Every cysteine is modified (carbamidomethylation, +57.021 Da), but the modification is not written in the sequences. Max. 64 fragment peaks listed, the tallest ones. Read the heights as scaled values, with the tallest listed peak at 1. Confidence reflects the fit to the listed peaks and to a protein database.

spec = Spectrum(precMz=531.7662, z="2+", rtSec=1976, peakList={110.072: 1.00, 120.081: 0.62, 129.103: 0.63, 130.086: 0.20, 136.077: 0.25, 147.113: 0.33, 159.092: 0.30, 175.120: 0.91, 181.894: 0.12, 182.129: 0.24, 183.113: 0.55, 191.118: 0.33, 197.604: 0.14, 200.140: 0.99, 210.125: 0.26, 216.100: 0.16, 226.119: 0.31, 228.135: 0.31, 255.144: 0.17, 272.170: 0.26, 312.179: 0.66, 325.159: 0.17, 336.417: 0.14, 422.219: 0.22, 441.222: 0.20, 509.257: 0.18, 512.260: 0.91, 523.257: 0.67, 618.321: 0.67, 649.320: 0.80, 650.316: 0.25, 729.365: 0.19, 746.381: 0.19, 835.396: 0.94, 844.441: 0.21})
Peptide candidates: {"QVWHAEHR": 0.99}
Chemical formula: C47H67N17O12
Theoretical neutral mass: 1061.5155 Da
Precursor mass error: +2.2 ppm
Intensity explained: 56%
Protein's organism: Homo sapiens
Neutral mass: 1061.518 Da
Residues the ladder does not order: Q1-V2
Labelled peaks:
m/z 110.07: immonium H
m/z 200.14: a2
m/z 835.40: y6
m/z 175.12: y1
m/z 512.26: y4
m/z 649.32: y5
m/z 523.26: parent-NH3²⁺
m/z 312.18: y2
m/z 228.14: b2
m/z 159.09: immonium W
m/z 210.13: b2-H2O
m/z 441.22: y3
m/z 325.16: y5²⁺

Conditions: The sample analysed here came from Homo sapiens. Sample conditions: material: cell line. Acquired with HCD fragmentation.